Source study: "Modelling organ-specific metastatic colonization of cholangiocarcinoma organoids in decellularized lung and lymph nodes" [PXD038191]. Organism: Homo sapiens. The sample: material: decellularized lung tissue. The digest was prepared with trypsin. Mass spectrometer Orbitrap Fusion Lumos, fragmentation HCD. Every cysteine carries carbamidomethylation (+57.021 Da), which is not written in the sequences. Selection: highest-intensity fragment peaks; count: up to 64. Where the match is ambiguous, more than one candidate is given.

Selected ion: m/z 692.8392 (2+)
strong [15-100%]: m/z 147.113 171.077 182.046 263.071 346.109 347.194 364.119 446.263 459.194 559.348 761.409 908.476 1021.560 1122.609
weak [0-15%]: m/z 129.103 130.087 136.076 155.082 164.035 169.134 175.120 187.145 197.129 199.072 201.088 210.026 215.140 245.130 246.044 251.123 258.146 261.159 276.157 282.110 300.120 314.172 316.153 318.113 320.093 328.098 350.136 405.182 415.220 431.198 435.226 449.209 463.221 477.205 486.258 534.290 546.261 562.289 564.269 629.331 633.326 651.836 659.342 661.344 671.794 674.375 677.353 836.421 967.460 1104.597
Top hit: N(+0.98)M(+15.99)TLFSDLVAEK, almost certain, 99%
Modified residues: deamidation on N1 and oxidation on M2 | Chemical formula: C60H97N13O22S | Error: +3.4 ppm | Cleavages seen: 10 of 11 | Taxon: Homo sapiens | Neutral mass: 1383.664 Da
Labelled peaks: y1-H2O+ 129.10, y1-NH3+ 130.09, y1+ 147.11, internal TL-CO 187.15, internal TL-H2O 197.13, b2-CH4SO+ 199.07, internal AE 201.09, internal TL 215.14, b2-NH3+ 246.04, y2-H2O+ 258.15, internal LF 261.16, b2+ 263.07, y2+ 276.16, b3-CH4SO+ 300.12, internal SDL 316.15, b3-H2O+ 346.11, y3+ 347.19, internal FSD 350.14, b3+ 364.12, internal SDLV 415.22, y4+ 446.26, a4+ 449.21, b4-H2O+ 459.19, internal LFSD 463.22, b4+ 477.21, y5+ 559.35, y6+ 674.38, y7+ 761.41, y8+ 908.48, y9+ 1021.56, y10-H2O+ 1104.60, y10+ 1122.61